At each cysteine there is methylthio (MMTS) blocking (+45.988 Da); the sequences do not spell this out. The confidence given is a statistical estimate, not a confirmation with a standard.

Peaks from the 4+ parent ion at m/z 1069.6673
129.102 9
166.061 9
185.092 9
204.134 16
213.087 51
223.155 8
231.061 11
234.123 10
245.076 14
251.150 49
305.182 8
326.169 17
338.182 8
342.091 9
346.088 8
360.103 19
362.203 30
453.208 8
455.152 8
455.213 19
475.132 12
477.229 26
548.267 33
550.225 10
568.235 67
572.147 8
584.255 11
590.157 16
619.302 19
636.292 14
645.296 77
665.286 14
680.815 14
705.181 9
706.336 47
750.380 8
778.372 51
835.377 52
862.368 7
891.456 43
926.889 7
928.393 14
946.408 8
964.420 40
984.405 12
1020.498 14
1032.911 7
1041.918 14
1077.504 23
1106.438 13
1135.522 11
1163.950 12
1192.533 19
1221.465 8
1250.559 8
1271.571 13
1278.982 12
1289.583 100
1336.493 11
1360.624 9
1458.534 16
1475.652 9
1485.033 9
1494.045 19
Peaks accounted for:
y2 +GK	204.134
y3 +T	305.182
y4 +G	362.203
y5 +D	477.229
y6 +A	548.267
y7 +A	619.302
y8 +S	706.336
y9 +E	835.377
y10 +E	964.420
y11 +L	1077.504
y12 +D	1192.533
y13 +P	1289.583
y13^2	645.296
y14 +A	1360.624
y14^2	680.815
y15 +D	1475.652
y20^2	1032.911
b2 +LH	251.150
b3 +S	338.182
b4 +D	453.208
b5 +D	568.235
b6 +P	665.286
b7 +I	778.372
b8 +I	891.456
b9 +E	1020.498
b10 +D	1135.522
b11 +D	1250.559
b15^2	862.368
b16^2 +E	926.889
b17^2 +D	984.405
b18^2 +D	1041.918
b19^2 +E	1106.438
b20^2 +D	1163.950
b21^2 +D	1221.465
b22^2 +D	1278.982
b23^2 +D	1336.493
b25^2 +ED	1458.534
b26^2 +A	1494.045
y1-H2O	129.102
y10-H2O	946.408
y13-H2O	1271.571
y13-H2O^2	636.292
b5-H2O	550.225
b26-H2O^2	1485.033
a2	223.155
a7	750.380
internal DP-CO	185.092
internal DP	213.087
internal DD	231.061
internal ED	245.076
internal DPI	326.169
internal EDD-H2O	342.091
internal DDD	346.088
internal EDD	360.103
internal HSDD	455.152
internal PDLE	455.213
internal DDDE	475.132
internal PDLEE	584.255
Candidate: LHSDDPIIEDDKDDDEDDEDDDDEDAPDLEESAADGTGK
Est. probability: 99%
Modifications: none; Formula: C169H251N43O87; Explained intensity: 95%; Backbone bonds with an ion: 33 of 38; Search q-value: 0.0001; From protein: NAC-A/B domain-containing protein (AXG93_1406s1270, A0A176W222); Position in protein: 18-56; Species: Marchantia polymorpha; Residues the ladder does not order: L1-H2, K12-D15, G38-K39

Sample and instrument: Organism of origin: Marchantia polymorpha. The protease used was trypsin. The peptide ions were fragmented by HCD; the mass spectrometer was Orbitrap Exploris 480.